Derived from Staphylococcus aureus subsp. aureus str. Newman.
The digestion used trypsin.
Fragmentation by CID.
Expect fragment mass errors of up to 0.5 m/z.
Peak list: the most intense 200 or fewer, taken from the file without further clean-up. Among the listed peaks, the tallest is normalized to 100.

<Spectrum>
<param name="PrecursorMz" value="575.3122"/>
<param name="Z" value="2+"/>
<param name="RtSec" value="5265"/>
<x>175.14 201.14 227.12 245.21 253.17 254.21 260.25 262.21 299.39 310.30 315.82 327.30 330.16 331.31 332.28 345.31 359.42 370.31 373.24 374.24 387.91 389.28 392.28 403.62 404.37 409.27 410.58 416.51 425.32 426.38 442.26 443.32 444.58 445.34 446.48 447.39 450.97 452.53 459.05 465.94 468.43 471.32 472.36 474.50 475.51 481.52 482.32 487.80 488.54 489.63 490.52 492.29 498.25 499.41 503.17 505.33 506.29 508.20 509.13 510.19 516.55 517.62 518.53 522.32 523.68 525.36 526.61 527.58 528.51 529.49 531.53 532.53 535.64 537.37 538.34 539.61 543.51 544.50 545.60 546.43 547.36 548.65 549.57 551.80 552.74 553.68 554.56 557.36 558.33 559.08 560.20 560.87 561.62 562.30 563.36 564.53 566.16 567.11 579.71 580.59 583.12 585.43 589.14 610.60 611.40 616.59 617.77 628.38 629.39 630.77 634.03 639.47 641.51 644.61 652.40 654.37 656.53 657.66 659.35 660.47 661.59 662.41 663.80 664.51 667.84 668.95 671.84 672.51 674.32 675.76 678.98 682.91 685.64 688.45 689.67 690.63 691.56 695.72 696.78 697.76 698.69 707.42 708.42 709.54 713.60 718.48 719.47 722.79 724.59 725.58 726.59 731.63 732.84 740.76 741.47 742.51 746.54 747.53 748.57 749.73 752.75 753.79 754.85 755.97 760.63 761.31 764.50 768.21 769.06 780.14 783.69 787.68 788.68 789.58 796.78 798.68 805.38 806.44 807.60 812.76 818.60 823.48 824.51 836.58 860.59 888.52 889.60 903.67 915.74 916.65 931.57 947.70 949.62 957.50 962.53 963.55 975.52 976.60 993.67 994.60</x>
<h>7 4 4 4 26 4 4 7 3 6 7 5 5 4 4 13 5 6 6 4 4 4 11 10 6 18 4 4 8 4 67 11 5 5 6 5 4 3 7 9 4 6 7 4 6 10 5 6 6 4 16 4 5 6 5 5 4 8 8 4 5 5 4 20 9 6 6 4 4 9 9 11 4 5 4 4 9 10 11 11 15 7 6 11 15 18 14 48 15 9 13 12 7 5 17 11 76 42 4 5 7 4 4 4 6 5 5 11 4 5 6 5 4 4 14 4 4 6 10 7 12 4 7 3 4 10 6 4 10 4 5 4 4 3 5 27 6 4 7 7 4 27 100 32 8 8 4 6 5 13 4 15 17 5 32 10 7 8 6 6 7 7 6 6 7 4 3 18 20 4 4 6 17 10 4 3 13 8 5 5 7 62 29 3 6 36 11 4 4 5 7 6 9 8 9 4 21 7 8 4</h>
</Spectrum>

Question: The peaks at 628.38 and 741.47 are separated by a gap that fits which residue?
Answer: Observed difference: 113.09. Matching residue: leucine or isoleucine (L/I). Residue mass: 113.08.

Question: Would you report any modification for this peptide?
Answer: Yep: carbamidomethylation on the N-terminus.

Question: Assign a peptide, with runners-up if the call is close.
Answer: {"[Carbamidomethyl]-LRDWLFSR": "85%"}

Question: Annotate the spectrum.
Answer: 175.14 = y1, 262.21 = y2, 409.27 = y3, 522.32 = y4, 708.42 = y5, 823.48 = y6, 490.52 = y7^2, 327.30 = b2, 442.26 = b3, 628.38 = b4, 741.47 = b5, 888.52 = b6, 975.52 = b7, 392.28 = y3-NH3, 962.53 = y7-NH3, 957.50 = b7-H2O, 566.16 = precursor-H2O^2, 443.32 = b3 13C, 629.39 = b4 13C, 709.54 = y5 13C, 742.51 = b5 13C, 824.51 = y6 13C, 889.60 = b6 13C, 963.55 = y7-NH3 13C, 976.60 = b7 13C

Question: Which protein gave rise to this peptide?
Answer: Leucine--tRNA ligase (leuS, A6QHU1), residues 413 to 420.